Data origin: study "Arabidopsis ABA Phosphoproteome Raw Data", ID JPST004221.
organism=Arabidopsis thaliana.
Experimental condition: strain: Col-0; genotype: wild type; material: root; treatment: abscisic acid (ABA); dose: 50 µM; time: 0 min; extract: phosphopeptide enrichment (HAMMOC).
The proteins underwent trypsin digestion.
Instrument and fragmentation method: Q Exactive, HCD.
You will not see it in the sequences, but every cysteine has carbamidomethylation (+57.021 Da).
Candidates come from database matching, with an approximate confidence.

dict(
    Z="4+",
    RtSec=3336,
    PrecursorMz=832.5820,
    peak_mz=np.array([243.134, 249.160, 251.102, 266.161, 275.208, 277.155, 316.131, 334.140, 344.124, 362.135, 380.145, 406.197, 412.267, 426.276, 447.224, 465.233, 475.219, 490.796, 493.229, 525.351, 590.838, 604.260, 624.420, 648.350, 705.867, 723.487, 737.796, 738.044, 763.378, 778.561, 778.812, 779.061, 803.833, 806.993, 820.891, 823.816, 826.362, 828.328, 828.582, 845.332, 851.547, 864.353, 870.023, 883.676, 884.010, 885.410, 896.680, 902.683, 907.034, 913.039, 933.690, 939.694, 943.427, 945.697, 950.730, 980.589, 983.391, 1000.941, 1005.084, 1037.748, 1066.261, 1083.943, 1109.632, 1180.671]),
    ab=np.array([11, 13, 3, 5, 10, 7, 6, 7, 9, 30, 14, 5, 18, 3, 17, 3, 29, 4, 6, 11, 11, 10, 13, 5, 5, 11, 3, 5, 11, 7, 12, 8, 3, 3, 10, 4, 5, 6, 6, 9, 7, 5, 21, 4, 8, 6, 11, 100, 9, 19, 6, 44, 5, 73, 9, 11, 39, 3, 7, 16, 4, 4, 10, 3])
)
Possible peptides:
1. ESYLEGDDHDS(ph)DDEDDDDAEEQVVIHKK - very strong, 99%
Modifications: phosphorylation on S11 | Mass error: +2.8 ppm | Intensity explained: 75% | Bond coverage: 22 of 27 | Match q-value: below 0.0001 | Precursor neutral mass: 3326.299 Da
Fragment matches: 275.208 = y2, 412.267 = y3, 525.351 = y4, 624.420 = y5, 723.487 = y6, 851.547 = y7, 426.276 = y7 2+, 980.589 = y8, 490.796 = y8 2+, 1109.632 = y9, 1180.671 = y10, 590.838 = y10 2+, 648.350 = y11 2+, 705.867 = y12 2+, 763.378 = y13 2+, 820.891 = y14 2+, 885.410 = y15 2+, 1083.943 = y18 2+, 806.993 = y20 3+, 845.332 = y21 3+, 883.676 = y22 3+, 902.683 = y23 3+, 945.697 = y24 3+, 983.391 = y25 3+, 737.796 = y25 4+, 1037.748 = y26 3+, 778.561 = y26 4+, 380.145 = b3, 493.229 = b4, 362.135 = b3-H2O, 475.219 = b4-H2O, 604.260 = b5-H2O, 465.233 = a4, 828.328 = precursor-NH3 4+, 243.134 = int(LE), 249.160 = int(YL-CO), 251.102 = int(SY), 266.161 = int(HK), 277.155 = int(YL), 406.197 = int(YLE), 738.044 = y25 4+ isotope, 778.812 = y26 4+ isotope, 779.061 = y26 4+ 2nd isotope, 828.582 = precursor-NH3 4+ isotope, 884.010 = y22 3+ isotope